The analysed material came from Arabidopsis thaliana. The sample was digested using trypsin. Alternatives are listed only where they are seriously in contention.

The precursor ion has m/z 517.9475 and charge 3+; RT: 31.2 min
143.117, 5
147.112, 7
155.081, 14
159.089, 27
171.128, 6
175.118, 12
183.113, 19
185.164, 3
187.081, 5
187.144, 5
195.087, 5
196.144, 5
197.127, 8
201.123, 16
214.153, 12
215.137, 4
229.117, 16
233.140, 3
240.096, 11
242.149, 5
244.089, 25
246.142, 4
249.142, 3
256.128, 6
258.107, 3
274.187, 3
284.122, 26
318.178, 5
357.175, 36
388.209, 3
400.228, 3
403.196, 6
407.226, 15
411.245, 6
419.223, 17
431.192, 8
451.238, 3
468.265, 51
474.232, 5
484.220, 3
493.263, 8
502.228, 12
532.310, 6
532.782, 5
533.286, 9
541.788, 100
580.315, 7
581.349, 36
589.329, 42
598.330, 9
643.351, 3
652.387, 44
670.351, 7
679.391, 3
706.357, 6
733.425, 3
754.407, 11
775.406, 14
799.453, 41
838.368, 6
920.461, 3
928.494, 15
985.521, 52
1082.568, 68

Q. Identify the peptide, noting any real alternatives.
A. {"LDQLPGEFAIGHVR": "near certain, 99%"}

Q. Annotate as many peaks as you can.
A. 541.788 = y10^2+, 1082.568 = y10, 985.521 = y9, 468.265 = y4, 652.387 = y6, 589.329 = y11-18^2+, 799.453 = y7, 357.175 = b3, 581.349 = y5, 284.122 = PGE internal, 201.123 = a2, 229.117 = b2, 928.494 = y8, 155.081 = PG internal, 502.228 = PGEFA internal, 214.153 = QL-28 internal, 175.118 = y1, 598.330 = y11^2+, 431.192 = PGEF internal, 493.263 = y9^2+, 411.245 = y3, 195.087 = GH internal, 242.149 = QL internal, 532.782 = y10-18^2+, 400.228 = y7^2+, 451.238 = y4-17, 274.187 = y2

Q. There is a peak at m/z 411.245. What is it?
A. Ion y3 is the peak at m/z 411.245: the last 3 residues (HVR), charge 1+.

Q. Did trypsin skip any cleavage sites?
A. No.